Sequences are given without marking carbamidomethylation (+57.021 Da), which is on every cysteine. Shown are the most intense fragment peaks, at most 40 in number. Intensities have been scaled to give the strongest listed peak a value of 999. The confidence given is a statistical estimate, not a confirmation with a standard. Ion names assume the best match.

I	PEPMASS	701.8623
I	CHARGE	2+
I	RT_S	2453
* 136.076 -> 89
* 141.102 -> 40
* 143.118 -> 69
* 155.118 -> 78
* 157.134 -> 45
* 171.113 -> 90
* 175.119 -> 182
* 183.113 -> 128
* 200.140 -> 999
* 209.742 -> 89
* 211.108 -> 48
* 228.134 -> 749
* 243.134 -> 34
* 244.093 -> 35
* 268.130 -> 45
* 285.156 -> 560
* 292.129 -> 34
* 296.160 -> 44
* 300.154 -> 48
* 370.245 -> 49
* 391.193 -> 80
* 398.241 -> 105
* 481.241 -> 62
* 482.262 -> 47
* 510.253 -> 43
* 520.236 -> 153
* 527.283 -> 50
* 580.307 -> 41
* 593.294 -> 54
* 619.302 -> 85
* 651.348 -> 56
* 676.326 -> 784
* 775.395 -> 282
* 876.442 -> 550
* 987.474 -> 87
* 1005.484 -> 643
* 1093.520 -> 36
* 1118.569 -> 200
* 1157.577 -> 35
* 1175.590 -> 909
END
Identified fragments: int LG-28 = 143.118, int LG = 171.113, y1 = 175.119, a2 = 200.140, b2-17 = 211.108, b2 = 228.134, int LE = 243.134, b3-17 = 268.130, b3 = 285.156, int GLE = 300.154, a4 = 370.245, y3 = 391.193, b4 = 398.241, b5-17 = 510.253, y4 = 520.236, b5 = 527.283, y5 = 619.302, y6 = 676.326, y7 = 775.395, y8 = 876.442, y9-18 = 987.474, y9 = 1005.484, y10 = 1118.569, y11-18 = 1157.577, y11 = 1175.590
Peptide call: NLGLETVGVETDR
Certainty: very high
Chemical formula: C58H99N17O23; Monoisotopic mass: 1401.7100 Da; Precursor mass error: +0.1 ppm; Source protein: Dihydrolipoyl dehydrogenase (lpdA, P72740); Location: 284-296; Species: Synechocystis sp.; Measured neutral mass: 1401.710 Da; Order taken from the database: N1-L2, T11-D12

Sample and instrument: Sample origin: Synechocystis sp. PCC 6803 substr. GT-I. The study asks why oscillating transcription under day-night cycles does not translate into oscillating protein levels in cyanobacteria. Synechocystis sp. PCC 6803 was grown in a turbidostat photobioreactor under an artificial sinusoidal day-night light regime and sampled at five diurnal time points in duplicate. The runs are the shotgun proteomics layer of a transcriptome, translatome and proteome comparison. Experimental condition: strain: PCC 6803 substrain GT-I; material: cells; medium: BG-11; setting: turbidostat photobioreactor, artificial day-night light regime, 7% CO2. The sample was digested using trypsin. The instrument was Q Exactive HF, and the fragmentation method was HCD.